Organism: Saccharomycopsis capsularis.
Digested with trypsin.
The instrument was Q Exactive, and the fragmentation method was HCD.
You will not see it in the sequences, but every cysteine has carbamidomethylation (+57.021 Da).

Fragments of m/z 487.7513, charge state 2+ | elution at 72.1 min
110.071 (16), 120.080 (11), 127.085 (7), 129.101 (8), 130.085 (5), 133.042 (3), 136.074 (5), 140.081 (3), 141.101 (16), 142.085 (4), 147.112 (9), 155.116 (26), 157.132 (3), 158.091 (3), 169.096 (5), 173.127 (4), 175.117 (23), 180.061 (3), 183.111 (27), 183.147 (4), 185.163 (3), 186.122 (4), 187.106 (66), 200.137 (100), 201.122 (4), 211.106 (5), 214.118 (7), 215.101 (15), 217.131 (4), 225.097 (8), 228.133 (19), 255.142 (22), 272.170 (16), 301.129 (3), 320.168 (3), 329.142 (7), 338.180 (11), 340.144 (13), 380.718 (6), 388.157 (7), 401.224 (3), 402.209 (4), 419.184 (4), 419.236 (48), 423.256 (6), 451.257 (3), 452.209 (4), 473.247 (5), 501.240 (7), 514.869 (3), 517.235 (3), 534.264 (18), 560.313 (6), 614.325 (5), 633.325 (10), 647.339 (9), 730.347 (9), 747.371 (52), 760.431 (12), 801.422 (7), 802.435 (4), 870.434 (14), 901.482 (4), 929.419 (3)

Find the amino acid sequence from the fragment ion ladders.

Given a precursor m/z of 487.7513 and a charge of 2+, the neutral mass equals 973.488 Da.

The y series is read from the C-terminus and starts from water plus a proton (19.018):
y1 175.117: +156.099 = R
y2 272.170: +97.053 = P
y3 419.236: +147.066 = F
y4 534.264: +115.028 = D
y5 633.325: +99.061 = V
y6 747.371: +114.046 = N
What remains between the final y ion and the whole peptide (MH+)? 227.12 = perhaps A + R, or L/I + N, or Q + V (order unknown)

Reading, N- to C-terminus: {227.12}NVDFPR (unresolved stretches are given as masses).

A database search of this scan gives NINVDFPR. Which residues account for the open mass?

227.12: NI, 227.127 by calculation
Calculated mass 973.498 Da; observed 973.488 Da.

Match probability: 90%
Ions assigned:
ion	m/z
immonium F	120.080
y1-NH3	158.091
y1	175.117
int NV-CO	186.122
int VD-CO	187.106
a2	200.137
b2-NH3	211.106
int NV	214.118
int VD	215.101
b2	228.133
y2-NH3	255.142
y2	272.170
int NVD	329.142
y3-H2O	401.224
y3-NH3	402.209
y3	419.236
y4-NH3	517.235
y4	534.264
y5	633.325
y6-NH3	730.347
y6	747.371